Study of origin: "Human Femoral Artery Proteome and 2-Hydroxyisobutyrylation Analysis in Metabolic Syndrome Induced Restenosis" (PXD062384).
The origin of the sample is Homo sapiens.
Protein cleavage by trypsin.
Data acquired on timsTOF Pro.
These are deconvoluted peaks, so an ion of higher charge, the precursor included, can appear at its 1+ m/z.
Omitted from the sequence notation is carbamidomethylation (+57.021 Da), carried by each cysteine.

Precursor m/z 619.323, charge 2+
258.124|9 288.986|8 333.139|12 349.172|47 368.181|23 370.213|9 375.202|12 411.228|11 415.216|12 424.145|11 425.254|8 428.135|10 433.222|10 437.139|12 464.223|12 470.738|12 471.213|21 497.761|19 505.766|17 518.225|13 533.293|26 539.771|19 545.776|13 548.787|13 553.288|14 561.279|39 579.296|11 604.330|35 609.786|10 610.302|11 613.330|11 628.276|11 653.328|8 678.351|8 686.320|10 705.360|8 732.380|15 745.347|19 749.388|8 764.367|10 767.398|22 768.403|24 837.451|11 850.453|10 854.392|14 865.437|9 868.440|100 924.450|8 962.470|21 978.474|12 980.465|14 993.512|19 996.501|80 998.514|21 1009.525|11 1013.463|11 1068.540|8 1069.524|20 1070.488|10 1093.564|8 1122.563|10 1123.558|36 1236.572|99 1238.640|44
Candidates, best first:
1) LQQTYAALN[+0.9840]SK 90%
Explained intensity: 30%
Protein match: Ras GTPase-activating-like protein IQGAP1 (IQGAP1, P46940)
Position in protein: 1506-1516
Protein's organism: Homo sapiens
Precursor neutral mass: 1236.631 Da
Residues the ladder does not order: L1-Q2, A7-L8, N9-K11
Peak identities: y3 at 349.172, b3 at 370.213, y7-H2O²⁺ at 375.202, y5 at 533.293, y6 at 604.330, b6 at 705.360, y7-H2O at 749.388, y7 at 767.398, y8 at 868.440, y9-H2O at 978.474, y9 at 996.501